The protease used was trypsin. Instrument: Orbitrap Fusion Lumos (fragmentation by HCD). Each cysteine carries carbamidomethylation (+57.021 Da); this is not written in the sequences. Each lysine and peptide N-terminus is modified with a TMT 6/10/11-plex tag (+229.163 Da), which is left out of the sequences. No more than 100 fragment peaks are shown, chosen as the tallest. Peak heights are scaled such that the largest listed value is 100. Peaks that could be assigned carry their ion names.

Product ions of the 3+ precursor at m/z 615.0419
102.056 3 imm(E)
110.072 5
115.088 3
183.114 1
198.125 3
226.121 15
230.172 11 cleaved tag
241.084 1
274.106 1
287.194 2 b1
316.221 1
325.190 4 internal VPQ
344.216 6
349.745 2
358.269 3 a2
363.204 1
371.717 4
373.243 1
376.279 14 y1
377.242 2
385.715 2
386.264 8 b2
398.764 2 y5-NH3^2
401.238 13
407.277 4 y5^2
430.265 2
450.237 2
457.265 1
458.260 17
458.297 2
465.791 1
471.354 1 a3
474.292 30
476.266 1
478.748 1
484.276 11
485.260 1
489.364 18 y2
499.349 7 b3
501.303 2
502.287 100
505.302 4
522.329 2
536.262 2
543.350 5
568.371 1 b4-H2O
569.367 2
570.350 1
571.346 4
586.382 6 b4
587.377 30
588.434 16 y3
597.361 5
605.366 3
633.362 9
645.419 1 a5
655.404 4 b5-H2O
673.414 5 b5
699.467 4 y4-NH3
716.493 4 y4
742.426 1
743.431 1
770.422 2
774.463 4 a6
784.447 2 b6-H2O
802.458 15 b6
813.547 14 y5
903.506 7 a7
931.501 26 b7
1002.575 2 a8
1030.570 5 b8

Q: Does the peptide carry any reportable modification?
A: None.

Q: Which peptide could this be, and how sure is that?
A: GVISSEEVPQVLK [0.99]